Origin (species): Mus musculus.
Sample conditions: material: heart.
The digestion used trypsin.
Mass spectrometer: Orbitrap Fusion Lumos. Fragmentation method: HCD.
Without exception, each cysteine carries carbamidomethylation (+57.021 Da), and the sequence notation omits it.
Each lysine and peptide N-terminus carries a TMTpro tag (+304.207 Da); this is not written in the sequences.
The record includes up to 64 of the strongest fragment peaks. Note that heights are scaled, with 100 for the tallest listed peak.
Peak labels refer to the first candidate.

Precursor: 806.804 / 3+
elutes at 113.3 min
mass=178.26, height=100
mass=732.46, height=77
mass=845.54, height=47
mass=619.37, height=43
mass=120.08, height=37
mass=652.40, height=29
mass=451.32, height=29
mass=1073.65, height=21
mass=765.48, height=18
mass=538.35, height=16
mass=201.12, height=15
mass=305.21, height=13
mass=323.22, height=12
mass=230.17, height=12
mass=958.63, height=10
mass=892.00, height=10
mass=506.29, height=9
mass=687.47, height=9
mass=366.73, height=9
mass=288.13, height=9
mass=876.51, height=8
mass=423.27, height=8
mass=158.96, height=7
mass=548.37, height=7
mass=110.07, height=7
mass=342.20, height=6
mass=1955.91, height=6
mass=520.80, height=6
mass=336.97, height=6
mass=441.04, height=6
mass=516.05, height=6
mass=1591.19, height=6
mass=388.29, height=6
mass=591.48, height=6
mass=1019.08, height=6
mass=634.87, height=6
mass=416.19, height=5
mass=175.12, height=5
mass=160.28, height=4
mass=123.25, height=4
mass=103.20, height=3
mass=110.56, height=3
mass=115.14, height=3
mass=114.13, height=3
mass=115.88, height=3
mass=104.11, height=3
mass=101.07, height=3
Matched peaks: {"imm. Q": 101.07, "imm. F": 120.08, "tag ion": 305.21, "int(ILD)": 342.20, "y1": 451.32, "b2": 506.29, "y6(2+)": 520.80, "y2": 538.35, "b3": 619.37, "y3": 652.40, "b4": 732.46, "y4": 765.48, "b5": 845.54, "y5-NH3": 876.51, "y13-NH3(2+)": 892.00, "b6": 958.63, "b7": 1073.65}
Candidates, best first:
  SNLLILDFGTFQLNSK: 0.99
Theoretical neutral mass: 2417.3815 Da
Intensity explained: 57%
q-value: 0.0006
Measured neutral mass: 2417.390 Da